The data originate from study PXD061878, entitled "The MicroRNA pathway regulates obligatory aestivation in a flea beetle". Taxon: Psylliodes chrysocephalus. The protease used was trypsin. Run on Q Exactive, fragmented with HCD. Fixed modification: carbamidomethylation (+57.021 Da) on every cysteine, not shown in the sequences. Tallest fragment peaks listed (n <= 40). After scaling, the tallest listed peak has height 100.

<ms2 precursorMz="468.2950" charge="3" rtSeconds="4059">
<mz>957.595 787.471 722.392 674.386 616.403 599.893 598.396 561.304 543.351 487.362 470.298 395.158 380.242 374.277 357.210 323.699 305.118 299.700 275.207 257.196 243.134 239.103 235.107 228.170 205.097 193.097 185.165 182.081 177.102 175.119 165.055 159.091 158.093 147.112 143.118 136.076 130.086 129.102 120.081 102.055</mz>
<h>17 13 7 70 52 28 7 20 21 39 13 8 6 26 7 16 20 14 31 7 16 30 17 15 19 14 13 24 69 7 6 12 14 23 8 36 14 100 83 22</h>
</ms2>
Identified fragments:
147.112 y1 +K
275.207 y2 +K
374.277 y3 +V
487.362 y4 +L
616.403 y5 +E
957.595 y8 +DLL
543.351 y9++ +K
599.893 y10++ +L
205.097 b2 +GF
561.304 b5 +LKD
674.386 b6 +L
787.471 b7 +L
129.102 y1-H2O
130.086 y1-NH3
257.196 y2-H2O
598.396 y5-H2O
299.700 y5-H2O++
470.298 y8-H2O++
177.102 a2
228.170 int VK
243.134 int LE
102.055 imm(E)
120.081 imm(F)
Sequence: GFLKDLLELVKK
Probability correct: 0.99
Modified residues: none
Elemental formula: C67H115N15O17
Calculated monoisotopic mass: 1401.8595 Da
Mass error: +2.6 ppm
Bonds covered: 10 of 11
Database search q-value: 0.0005
From protein: EF-hand domain-containing protein (PSYICH_LOCUS15127, A0A9P0D7R5)
Taxon: Psylliodes chrysocephalus
Precursor neutral mass: 1401.863 Da